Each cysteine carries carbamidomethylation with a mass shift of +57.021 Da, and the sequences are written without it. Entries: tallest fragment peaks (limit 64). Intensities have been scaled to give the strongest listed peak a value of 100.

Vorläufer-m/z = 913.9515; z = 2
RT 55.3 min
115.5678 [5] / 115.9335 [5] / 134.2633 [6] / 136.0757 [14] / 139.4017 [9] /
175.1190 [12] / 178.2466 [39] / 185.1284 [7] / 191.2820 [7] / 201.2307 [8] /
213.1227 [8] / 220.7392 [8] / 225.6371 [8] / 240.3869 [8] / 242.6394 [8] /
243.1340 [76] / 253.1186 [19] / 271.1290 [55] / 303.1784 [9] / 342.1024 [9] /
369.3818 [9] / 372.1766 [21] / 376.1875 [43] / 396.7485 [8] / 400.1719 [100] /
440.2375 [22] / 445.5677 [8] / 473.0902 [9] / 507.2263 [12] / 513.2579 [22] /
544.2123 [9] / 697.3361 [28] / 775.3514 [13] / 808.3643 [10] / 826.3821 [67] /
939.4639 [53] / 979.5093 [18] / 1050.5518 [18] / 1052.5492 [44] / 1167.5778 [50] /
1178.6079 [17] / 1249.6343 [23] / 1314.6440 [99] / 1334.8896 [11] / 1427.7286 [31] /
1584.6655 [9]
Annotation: 175.1190 -> y1 +R; 303.1784 -> y2 +Q; 440.2375 -> y3 +H; 697.3361 -> y5 +QE; 826.3821 -> y6 +E; 939.4639 -> y7 +I; 1052.5492 -> y8 +L; 1167.5778 -> y9 +D; 1314.6440 -> y10 +F; 1427.7286 -> y11 +I; 271.1290 -> b2 +[Acetyl]-DL; 400.1719 -> b3 +E; 513.2579 -> b4 +I; 775.3514 -> b6 +FD; 808.3643 -> y6-H2O; 253.1186 -> b2-H2O; 243.1340 -> a2; 372.1766 -> a3; 376.1875 -> internal IFD
Best candidate: [Acetyl]-DLEIFDLIEQEHQR (70%); or anything else (30%)
Measured neutral mass: 1825.888 Da

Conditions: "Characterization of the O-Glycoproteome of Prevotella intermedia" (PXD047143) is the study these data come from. This one is from Prevotella intermedia ATCC 25611 = DSM 20706. Experimental condition: strain: ATCC 25611. The protease here was trypsin. These spectra were measured on Orbitrap Fusion Lumos.